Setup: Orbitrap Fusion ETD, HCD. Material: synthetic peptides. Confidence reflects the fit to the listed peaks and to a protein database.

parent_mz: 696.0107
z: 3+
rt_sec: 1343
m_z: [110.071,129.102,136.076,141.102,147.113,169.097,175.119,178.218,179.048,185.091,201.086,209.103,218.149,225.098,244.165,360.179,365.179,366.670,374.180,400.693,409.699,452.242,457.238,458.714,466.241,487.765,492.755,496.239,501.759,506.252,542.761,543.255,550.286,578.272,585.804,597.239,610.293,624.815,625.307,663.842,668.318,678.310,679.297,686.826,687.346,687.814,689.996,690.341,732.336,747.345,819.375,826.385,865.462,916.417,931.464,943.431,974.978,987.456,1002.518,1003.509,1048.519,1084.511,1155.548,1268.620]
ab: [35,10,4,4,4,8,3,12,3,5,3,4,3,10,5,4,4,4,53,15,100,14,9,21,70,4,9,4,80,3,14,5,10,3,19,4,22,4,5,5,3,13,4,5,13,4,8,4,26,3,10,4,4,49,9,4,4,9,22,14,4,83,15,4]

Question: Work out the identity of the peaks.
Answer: y1 +K at 147.113, y2 +P at 244.165, y7 at 732.336, y7++ at 366.670, y8 +S at 819.375, y9 +P at 916.417, y9++ at 458.714, y10 +A at 987.456, y11 +P at 1084.511, y11++ at 542.761, b6 at 610.293, b9 +ALA at 865.462, b10 +H at 1002.518, b10++ at 501.759, b11++ +P at 550.286, b12++ +A at 585.804, y1-H2O at 129.102, b10-H2O++ at 492.755, p-H2O+++ at 689.996, p-NH3+++ at 690.341, int. PA-CO at 141.102, int. PA at 169.097, int. PS at 185.091, int. HA at 209.103, Imm-H at 110.071, y11++ isotope at 543.255, b10 isotope at 1003.509

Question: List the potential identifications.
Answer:
* SASNLHALAHPAPSPGSC[+57.0215]SPK: 99%

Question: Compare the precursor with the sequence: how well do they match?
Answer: Expected m/z 696.0093; deviation +2.0 ppm.

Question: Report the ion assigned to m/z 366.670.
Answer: The peak at m/z 366.670 is assigned to y7++, which represents the last 7 residues (PGSCSPK), charge 2+.

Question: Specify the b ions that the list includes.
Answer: b6, b9, b10, b11 and b12.